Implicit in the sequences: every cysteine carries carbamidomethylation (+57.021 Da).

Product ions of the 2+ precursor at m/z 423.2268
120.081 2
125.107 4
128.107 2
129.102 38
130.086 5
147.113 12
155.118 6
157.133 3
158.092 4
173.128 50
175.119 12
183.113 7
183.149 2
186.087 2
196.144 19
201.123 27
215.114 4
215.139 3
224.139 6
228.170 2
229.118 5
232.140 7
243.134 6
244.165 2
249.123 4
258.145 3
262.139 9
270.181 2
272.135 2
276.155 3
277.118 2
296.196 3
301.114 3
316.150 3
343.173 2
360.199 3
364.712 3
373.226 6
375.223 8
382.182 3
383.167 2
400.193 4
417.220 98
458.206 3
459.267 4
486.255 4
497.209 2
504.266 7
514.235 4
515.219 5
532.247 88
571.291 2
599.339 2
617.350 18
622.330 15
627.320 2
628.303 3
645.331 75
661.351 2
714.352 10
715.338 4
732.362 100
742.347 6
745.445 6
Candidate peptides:
1. LSLDGQGR [possible, 50%]
2. LSIN(deam)GAGGR [possible, 40%]
Observed mass: 844.439 Da
Interpreted peaks under the best match:
175.119 → y1 +R
232.140 → y2 +G
360.199 → y3 +Q
417.220 → y4 +G
532.247 → y5 +D
645.331 → y6 +L
732.362 → y7 +S
201.123 → b2 +LS
486.255 → b5 +LDG
158.092 → y1-NH3
215.114 → y2-NH3
343.173 → y3-NH3
400.193 → y4-NH3
514.235 → y5-H2O
515.219 → y5-NH3
627.320 → y6-H2O
628.303 → y6-NH3
714.352 → y7-H2O
715.338 → y7-NH3
183.113 → b2-H2O
296.196 → b3-H2O
173.128 → a2
186.087 → int GQ
229.118 → int LD
301.114 → int DGQ
316.150 → int SLD

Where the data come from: The sample was sourced from Homo sapiens. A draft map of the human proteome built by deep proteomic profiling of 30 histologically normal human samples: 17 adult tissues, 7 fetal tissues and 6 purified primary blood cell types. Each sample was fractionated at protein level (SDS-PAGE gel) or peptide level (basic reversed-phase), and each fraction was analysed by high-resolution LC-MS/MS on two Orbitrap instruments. Dissociation method: HCD.